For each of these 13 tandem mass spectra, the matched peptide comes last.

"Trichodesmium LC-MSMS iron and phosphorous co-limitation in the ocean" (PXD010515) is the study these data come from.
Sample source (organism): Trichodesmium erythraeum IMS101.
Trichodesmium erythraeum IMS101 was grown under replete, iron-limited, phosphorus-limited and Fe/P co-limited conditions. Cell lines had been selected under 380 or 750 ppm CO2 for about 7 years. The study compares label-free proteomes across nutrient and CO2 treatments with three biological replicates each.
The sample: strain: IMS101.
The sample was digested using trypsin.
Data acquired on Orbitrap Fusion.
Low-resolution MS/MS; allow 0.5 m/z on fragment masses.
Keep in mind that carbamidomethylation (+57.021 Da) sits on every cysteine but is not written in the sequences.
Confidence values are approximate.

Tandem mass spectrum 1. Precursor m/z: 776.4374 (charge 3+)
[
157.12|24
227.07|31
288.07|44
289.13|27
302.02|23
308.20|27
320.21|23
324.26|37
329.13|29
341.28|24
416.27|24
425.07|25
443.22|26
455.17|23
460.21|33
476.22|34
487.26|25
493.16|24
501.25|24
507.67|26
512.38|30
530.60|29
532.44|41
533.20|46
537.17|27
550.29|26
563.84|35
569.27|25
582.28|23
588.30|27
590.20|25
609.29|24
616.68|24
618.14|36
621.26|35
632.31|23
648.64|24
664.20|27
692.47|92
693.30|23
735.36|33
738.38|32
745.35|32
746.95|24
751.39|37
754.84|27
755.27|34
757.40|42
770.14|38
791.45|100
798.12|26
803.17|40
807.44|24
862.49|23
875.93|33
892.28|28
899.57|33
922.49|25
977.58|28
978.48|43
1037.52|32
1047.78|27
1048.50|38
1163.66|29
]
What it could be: {"IPIVESIVADSGVANAVSGIIFR": "very likely"}
Monoisotopic mass: 2326.2896 Da | Mass error: +0.3 ppm
Peak identities: 791.45: y7 | 692.47: y6 | 324.26: b3 | 1037.52: b10 | 1163.66: b12-H2O | 588.30: y5-NH3 | 1047.78: y10 | 922.49: b9 | 157.12: y1-H2O | 862.49: y8 | 582.28: b12-H2O^2 | 693.30: y6 iso1

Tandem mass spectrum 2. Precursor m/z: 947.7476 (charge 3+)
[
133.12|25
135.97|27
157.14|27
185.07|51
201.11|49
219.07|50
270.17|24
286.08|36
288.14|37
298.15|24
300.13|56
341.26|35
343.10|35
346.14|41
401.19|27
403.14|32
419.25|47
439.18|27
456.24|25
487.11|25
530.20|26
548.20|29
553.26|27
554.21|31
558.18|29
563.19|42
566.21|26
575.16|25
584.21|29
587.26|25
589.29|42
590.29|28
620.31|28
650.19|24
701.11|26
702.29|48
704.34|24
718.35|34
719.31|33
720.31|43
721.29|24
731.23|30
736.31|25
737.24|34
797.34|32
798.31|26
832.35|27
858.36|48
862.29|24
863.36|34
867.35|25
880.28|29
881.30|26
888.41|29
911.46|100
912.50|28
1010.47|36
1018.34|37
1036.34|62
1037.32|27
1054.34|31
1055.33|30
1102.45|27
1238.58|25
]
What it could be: {"MSVTEGDCSSLASECAGYFDTVIAAIS": "very likely"}
Monoisotopic mass: 2840.2191 Da | Mass error: +0.7 ppm
Peak identities: 1036.34: b10-H2O | 300.13: b3-H2O | 219.07: y2 or b2 | 702.29: b7-H2O | 419.25: b4 | 720.31: b7 | 1054.34: b10 | 548.20: b5 | 880.28: b8 | 1037.32: b10-H2O iso1 | 401.19: b4-H2O | 135.97: Y immonium | 530.20: b5-H2O | 1238.58: b12 | 456.24: y5-H2O | 587.26: b6-H2O | 721.29: b7 iso1 | 862.29: b8-H2O

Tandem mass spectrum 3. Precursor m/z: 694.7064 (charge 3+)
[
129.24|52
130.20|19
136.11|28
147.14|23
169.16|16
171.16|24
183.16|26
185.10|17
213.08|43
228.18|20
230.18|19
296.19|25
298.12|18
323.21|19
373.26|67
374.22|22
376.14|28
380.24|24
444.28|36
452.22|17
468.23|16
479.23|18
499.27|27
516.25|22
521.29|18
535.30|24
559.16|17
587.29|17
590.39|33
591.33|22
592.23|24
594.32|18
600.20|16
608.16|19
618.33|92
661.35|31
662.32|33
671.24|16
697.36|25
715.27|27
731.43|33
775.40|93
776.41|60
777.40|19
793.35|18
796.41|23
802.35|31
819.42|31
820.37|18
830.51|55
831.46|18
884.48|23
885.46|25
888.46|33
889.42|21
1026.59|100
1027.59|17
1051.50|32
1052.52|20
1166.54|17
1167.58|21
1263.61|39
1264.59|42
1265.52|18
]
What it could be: {"TKPIGPPQPDYINGCALLK": "near certain"}
Monoisotopic mass: 2081.0979 Da | Mass error: -0.3 ppm
Peak identities: 775.40: y7 | 373.26: y3 | 776.41: y7 iso1 | 213.08: b2-NH3 | 1263.61: y11 | 444.28: y4 | 888.46: y8 | 1051.50: y9 | 819.42: b8 | 661.35: y6 | 136.11: Y immonium | 147.14: y1 | 516.25: b10^2 | 374.22: y3 iso1 | 889.42: y8 iso1 | 1052.52: y9 iso1 | 230.18: b2 | 298.12: b6^2 | 594.32: b6 | 793.35: y14^2 | 820.37: b8 iso1 | 479.23: b5-H2O | 1166.54: y10 | 587.29: y5-NH3

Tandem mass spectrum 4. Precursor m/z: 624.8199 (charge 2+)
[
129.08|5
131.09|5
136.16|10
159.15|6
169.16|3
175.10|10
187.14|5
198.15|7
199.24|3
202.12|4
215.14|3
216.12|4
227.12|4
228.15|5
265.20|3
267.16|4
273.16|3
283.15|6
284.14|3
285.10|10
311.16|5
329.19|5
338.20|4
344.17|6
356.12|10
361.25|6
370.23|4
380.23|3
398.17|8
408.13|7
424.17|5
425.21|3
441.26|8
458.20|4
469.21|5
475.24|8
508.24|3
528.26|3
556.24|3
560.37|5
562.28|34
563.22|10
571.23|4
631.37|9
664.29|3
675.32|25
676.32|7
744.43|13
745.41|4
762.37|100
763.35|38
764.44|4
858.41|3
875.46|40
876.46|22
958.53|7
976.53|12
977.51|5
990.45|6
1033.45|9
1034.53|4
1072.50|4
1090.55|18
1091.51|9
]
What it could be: {"ASGGTLSLSNWR": "near certain"}
Monoisotopic mass: 1247.6258 Da | Mass error: -0.5 ppm
Peak identities: 762.37: y6 | 875.46: y7 | 763.35: y6 iso1 | 562.28: y4 | 675.32: y5 | 876.46: y7 iso1 | 1090.55: y10 | 744.43: y6-H2O | 976.53: y8 | 175.10: y1 | 356.12: b5-H2O | 563.22: y4 iso1 | 1033.45: y9 | 1091.51: y10 iso1 | 475.24: y3 | 676.32: y5 iso1 | 958.53: y8-H2O | 198.15: b3-H2O | 344.17: y2-NH3 | 361.25: y2 | 977.51: y8 iso1 | 131.09: a2 | 469.21: b6-H2O | 216.12: b3 | 1034.53: y9 iso1 | 1072.50: y10-H2O | 458.20: y3-NH3 | 273.16: b4 | 858.41: y7-NH3 | 556.24: b7-H2O

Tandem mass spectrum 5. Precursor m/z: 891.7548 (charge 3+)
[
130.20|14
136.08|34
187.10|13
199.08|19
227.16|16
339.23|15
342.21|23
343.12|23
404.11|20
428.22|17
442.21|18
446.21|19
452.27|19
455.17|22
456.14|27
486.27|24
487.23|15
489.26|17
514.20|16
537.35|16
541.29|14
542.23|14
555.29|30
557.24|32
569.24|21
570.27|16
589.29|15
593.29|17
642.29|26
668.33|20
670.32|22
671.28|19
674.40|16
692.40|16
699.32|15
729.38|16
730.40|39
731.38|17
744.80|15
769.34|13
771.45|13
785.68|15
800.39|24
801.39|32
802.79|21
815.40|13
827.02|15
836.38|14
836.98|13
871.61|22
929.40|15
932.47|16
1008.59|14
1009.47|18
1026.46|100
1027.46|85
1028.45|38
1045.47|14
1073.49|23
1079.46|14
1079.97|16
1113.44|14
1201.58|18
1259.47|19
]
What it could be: {"[-17.0265]-QEYITGNFHIVEDAEDVHFAVEK": "very likely"}
Monoisotopic mass: 2672.2395 Da | Mass error: +1.2 ppm
Peak identities: 730.40: y6 | 136.08: Y immonium | 1073.49: y9 | 404.11: b3 | 446.21: y4 | 1259.47: y11 | 593.29: y5 | 731.38: y6 iso1 | 428.22: y4-H2O | 537.35: b9^2 or y9^2 | 744.80: y13^2 | 1045.47: a9 | 1079.46: y19^2

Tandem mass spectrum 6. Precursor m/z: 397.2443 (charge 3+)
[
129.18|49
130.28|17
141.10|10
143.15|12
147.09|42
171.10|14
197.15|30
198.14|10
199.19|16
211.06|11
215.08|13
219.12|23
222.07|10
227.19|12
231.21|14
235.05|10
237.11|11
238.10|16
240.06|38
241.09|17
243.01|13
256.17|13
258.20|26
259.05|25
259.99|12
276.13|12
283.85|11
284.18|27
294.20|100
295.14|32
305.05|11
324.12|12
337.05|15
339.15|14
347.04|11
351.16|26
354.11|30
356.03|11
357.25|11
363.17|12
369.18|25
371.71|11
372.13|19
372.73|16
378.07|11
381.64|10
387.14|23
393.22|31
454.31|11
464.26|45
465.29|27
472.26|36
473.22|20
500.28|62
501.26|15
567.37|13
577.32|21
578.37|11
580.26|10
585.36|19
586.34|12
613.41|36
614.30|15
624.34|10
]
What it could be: {"KEEIILAVFK": "near certain"}
Monoisotopic mass: 1188.7118 Da | Mass error: -0.6 ppm
Peak identities: 294.20: y2 | 500.28: b4 | 129.18: y1-H2O | 464.26: y4 | 147.09: y1 | 613.41: b5 | 393.22: y3 | 197.15: y3^2 | 258.20: b2 | 369.18: b3-H2O | 387.14: b3 | 577.32: y5 | 614.30: b5 iso1 | 501.26: b4 iso1 | 276.13: y2-H2O

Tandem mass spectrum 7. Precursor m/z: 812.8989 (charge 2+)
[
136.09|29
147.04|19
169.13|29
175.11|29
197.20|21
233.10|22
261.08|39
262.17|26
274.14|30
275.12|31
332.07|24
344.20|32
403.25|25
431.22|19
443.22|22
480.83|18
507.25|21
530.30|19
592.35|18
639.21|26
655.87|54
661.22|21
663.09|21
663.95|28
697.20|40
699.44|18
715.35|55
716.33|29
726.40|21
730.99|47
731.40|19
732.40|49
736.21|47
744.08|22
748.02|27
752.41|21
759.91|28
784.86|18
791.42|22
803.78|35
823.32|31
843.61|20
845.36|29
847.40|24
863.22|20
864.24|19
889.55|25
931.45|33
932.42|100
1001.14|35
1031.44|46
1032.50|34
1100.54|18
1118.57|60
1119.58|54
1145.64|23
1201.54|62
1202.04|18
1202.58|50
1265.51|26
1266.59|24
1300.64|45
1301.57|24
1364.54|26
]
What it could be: {"YPVM[+15.9949]SVSIAEEEVR": "near certain"}
Monoisotopic mass: 1623.7814 Da | Mass error: +1.1 ppm
Peak identities: 932.42: y8 | 1118.57: y10 | 1119.58: y10 iso1 | 732.40: y6 | 1031.44: y9 | 261.08: b2 | 803.78: p-H2O^2 | 1032.50: y9 iso1 | 274.14: y2 | 175.11: y1 | 845.36: y7 | 1265.51: y11 | 1364.54: y12 | 403.25: y3 | 332.07: a3 | 1266.59: y11 iso1 | 233.10: a2 | 507.25: b4 | 661.22: y5 | 731.40: y13^2 | 1100.54: y10-H2O

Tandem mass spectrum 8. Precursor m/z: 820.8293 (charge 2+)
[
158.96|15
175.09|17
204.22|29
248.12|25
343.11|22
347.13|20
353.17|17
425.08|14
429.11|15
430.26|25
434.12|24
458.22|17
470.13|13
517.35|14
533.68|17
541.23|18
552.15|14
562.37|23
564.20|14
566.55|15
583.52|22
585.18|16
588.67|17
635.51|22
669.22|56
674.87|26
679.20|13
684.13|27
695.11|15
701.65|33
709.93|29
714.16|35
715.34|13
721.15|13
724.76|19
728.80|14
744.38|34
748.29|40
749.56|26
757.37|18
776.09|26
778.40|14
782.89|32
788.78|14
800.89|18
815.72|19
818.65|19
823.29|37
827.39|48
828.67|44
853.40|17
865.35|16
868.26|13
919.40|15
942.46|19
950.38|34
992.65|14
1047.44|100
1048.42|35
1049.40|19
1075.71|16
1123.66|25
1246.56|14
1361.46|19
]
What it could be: {"SCWCPPGISDSCSK": "very likely"}
Monoisotopic mass: 1639.6429 Da | Mass error: +0.7 ppm
Peak identities: 1047.44: y10 | 827.39: b7-H2O | 1048.42: y10 iso1 | 950.38: y9 | 248.12: b2 | 434.12: b3 | 853.40: y8 | 158.96: W immonium | 778.40: y7-H2O

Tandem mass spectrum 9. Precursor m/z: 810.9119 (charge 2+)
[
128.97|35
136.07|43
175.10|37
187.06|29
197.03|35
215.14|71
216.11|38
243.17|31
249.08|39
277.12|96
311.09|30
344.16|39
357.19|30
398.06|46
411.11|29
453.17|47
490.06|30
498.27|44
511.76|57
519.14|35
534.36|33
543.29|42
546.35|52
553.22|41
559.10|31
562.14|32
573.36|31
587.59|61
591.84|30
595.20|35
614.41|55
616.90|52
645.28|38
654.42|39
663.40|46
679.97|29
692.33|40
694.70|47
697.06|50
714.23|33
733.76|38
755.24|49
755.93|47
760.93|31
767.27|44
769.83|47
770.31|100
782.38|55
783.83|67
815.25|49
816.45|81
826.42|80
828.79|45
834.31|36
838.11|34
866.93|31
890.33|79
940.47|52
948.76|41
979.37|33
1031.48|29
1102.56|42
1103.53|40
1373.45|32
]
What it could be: {"EIFEYIYSSQLTK": "very likely"}
Monoisotopic mass: 1619.8083 Da | Mass error: +0.6 ppm
Peak identities: 826.42: y7 | 215.14: a2 | 663.40: y6 | 136.07: Y immonium | 1102.56: y9 | 519.14: b4 | 243.17: b2

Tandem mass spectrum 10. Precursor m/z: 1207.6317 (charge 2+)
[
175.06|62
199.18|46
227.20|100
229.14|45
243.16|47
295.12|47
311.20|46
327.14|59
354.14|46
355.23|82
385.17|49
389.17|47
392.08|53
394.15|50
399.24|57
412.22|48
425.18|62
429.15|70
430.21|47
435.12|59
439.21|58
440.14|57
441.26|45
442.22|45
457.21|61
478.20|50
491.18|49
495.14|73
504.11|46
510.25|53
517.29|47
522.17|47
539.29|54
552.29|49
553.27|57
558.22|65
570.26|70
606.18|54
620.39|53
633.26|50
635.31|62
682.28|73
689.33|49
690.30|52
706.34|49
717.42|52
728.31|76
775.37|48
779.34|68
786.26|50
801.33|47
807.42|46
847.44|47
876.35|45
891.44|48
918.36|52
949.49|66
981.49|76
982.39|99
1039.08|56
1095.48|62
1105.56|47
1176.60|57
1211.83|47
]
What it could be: {"LLAGSQFFQSQLISDFDKLEK": "very likely"}
Monoisotopic mass: 2413.2529 Da | Mass error: -1.7 ppm
Peak identities: 227.20: b2 | 355.23: b4 | 981.49: y8 | 570.26: b6 | 779.34: y6 | 553.27: b6-NH3 | 717.42: b7 | 552.29: b6-H2O | 389.17: y3 | 517.29: y4 | 847.44: b8-NH3 | 199.18: a2

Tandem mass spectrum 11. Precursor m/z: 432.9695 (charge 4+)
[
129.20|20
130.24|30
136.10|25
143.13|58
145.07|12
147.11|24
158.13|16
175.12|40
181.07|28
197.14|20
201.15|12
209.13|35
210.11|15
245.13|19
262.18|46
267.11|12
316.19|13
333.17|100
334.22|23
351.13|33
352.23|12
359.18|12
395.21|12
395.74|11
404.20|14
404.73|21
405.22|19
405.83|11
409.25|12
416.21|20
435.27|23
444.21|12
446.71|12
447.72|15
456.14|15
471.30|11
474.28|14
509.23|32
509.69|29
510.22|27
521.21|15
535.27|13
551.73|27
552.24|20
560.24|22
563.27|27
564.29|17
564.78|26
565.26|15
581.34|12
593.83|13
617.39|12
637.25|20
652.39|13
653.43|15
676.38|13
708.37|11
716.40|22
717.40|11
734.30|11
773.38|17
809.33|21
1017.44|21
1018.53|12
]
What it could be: {"EPGLEHKEDLFTASR": "very likely"}
Monoisotopic mass: 1727.8479 Da | Mass error: +0.6 ppm
Peak identities: 333.17: y3 | 262.18: y2 | 175.12: y1 | 209.13: b2-H2O | 509.23: b9-H2O^2 | 563.27: y5-H2O | 809.33: y7 | 416.21: y4-H2O | 405.22: y7^2 | 245.13: y2-NH3 | 676.38: y6-H2O | 316.19: y3-NH3 | 581.34: y5 | 734.30: b13^2

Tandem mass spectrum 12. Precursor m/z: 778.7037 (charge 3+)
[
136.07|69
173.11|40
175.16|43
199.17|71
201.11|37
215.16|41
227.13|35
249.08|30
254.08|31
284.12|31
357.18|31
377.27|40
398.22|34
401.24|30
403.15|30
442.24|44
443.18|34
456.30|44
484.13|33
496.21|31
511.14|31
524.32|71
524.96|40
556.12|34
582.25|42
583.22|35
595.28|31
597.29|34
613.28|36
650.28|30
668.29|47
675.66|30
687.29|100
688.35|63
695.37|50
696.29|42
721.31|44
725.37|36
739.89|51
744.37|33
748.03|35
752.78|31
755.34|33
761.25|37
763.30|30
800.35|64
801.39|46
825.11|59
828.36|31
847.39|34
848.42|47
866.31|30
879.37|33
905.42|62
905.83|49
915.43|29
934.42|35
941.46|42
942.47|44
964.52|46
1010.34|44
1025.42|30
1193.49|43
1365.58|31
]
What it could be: {"ASLEATLNPEDTEYLYFMAR": "very likely"}
Monoisotopic mass: 2333.0886 Da | Mass error: +0.3 ppm
Peak identities: 687.29: y5 | 524.32: y4 | 136.07: Y immonium | 800.35: y6 or b8 | 825.11: y13^2 | 905.83: b16^2 | 668.29: b7-H2O | 175.16: y1 | 1193.49: y9 | 377.27: y3 | 879.37: b9-H2O | 254.08: b3-H2O | 401.24: b4

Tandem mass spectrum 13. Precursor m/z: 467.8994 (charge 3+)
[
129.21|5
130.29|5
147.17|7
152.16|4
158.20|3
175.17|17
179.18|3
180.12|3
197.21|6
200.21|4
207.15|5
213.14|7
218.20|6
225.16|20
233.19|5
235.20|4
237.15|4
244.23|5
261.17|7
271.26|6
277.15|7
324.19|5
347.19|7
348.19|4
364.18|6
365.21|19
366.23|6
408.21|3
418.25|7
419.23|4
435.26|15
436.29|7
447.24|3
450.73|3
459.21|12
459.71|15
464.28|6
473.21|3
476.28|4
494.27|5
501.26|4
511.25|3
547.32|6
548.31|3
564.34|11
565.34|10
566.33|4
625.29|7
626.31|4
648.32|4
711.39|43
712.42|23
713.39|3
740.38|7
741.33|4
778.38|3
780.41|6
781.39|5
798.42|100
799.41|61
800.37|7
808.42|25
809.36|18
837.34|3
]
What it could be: {"NLHVTPDMEFAK": "very likely"}
Monoisotopic mass: 1400.6758 Da | Mass error: +0.4 ppm
Peak identities: 365.21: y3 or b3 | 625.29: y5 | 147.17: y1 | 740.38: y6 | 464.28: b4 | 218.20: y2 | 547.32: b5-H2O | 494.27: y4 | 476.28: y4-H2O | 741.33: y6 iso1 | 626.31: y5 iso1 | 837.34: y7 | 447.24: b4-NH3